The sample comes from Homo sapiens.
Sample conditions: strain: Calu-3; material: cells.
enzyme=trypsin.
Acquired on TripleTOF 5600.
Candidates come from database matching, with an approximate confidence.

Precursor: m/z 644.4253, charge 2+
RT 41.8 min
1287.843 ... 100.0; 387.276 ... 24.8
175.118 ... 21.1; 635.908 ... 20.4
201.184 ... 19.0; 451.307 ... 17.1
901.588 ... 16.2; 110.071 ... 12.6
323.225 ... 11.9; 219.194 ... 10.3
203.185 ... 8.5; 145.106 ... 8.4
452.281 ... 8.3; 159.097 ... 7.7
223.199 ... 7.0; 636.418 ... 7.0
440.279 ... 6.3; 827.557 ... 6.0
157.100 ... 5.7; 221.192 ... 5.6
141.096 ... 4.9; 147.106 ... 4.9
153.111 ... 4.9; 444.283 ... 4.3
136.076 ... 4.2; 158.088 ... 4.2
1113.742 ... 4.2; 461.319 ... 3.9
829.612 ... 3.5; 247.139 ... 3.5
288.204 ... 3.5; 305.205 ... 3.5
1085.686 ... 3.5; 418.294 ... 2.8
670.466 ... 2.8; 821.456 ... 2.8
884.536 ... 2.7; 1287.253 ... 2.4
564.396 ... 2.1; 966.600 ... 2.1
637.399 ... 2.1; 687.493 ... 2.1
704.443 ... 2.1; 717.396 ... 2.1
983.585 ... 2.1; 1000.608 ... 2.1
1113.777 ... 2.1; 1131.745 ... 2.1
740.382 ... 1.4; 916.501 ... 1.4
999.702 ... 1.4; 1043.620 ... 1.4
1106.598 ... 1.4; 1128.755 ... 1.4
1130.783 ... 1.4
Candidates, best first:
#1 [+304.2054]-RLIVDVIR: secure
Chemical formula: C51[13C]7H106N17[15N]O14
Error: +1.5 ppm
Explained intensity: 19%
Bond coverage: 5 of 7
Taxon: Homo sapiens
Interpreted peaks: 175.118: y1, 288.204: y2, 387.276: y3, 461.319: b1, 687.493: b3, 901.588: b5, 1113.742: b7, 670.466: b3-NH3